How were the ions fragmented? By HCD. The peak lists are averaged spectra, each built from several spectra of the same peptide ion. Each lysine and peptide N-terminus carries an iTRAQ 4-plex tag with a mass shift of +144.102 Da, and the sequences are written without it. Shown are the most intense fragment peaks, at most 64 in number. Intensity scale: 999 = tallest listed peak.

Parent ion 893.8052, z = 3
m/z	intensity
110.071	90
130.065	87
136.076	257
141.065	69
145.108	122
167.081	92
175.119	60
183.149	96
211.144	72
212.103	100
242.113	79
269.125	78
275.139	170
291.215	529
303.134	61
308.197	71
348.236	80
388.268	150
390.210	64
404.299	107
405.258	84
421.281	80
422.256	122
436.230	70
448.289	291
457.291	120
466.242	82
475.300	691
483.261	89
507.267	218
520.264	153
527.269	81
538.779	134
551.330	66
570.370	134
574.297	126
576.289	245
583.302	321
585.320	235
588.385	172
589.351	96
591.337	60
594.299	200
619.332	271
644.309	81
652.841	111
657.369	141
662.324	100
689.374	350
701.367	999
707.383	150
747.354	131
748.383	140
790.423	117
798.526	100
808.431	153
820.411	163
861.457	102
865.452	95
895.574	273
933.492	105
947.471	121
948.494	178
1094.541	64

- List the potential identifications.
  QYASLTGTQALPPLFSLGYHQSR [0.99]

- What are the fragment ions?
    175.119 y1
  390.210 y3
  527.269 y4
  747.354 y6
  947.471 y8
  652.841 y11²⁺
  701.367 y12²⁺
  436.230 b2
  507.267 b3
  594.299 b4
  707.383 b5
  808.431 b6
  865.452 b7
  576.289 b4-H2O
  689.374 b5-H2O
  790.423 b6-H2O
  948.494 b8-H2O
  308.197 int LPP
  421.281 int LPPL
  110.071 H immonium
  136.076 Y immonium
  145.108 tag ion